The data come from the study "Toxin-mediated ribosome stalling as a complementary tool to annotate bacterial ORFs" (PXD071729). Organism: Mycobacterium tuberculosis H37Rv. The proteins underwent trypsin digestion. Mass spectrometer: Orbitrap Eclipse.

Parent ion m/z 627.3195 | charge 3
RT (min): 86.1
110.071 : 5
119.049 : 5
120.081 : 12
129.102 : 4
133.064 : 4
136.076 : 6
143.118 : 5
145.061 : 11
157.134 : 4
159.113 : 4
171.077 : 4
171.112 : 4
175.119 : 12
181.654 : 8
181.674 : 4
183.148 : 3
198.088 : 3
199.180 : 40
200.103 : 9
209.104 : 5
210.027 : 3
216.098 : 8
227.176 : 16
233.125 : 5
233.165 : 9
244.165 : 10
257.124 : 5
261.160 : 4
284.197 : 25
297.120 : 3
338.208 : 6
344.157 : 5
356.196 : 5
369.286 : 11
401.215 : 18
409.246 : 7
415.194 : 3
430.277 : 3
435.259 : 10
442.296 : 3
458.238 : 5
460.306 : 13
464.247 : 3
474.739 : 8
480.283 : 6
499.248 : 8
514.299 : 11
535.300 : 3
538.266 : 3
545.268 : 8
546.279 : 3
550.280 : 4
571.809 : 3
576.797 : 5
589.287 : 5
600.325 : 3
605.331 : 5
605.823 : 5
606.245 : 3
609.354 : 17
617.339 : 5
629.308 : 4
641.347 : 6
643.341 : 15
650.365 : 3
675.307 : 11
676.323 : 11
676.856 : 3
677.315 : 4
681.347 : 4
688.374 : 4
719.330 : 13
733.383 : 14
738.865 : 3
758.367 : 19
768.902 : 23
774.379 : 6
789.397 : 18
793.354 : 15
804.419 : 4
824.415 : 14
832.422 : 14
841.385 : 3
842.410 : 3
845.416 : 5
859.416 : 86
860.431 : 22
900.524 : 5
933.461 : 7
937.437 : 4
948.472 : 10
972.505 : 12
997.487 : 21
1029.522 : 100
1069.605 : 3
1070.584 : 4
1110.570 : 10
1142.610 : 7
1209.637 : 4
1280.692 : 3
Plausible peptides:
1) SGAQANAAVLHALMSPGER - firm, 98%
Theoretical neutral mass: 1878.9370 Da; Matched intensity: 26%; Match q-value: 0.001; Peptide ends: one end was not made by the enzyme; Order taken from the database: S1-G2, N6-A7, L13-M14, P16-E18
Fragment assignments: imm(H) at 110.071, b2+ at 145.061, y1+ at 175.119, b3-H2O+ at 198.088, b3+ at 216.098, internal GAQ at 257.124, internal AVL at 284.197, b4+ at 344.157, internal NAAV at 356.196, b5+ at 415.194, y4+ at 458.238, y9++ at 499.248, y5+ at 545.268, b12++ at 546.279, y11++ at 605.331, y14++ at 733.383, y15++ at 768.902, y7+ at 789.397, y16-NH3++ at 824.415, y8-H2O+ at 842.410, y8+ at 860.431, y9+ at 997.487, y10+ at 1110.570, y11+ at 1209.637, y12+ at 1280.692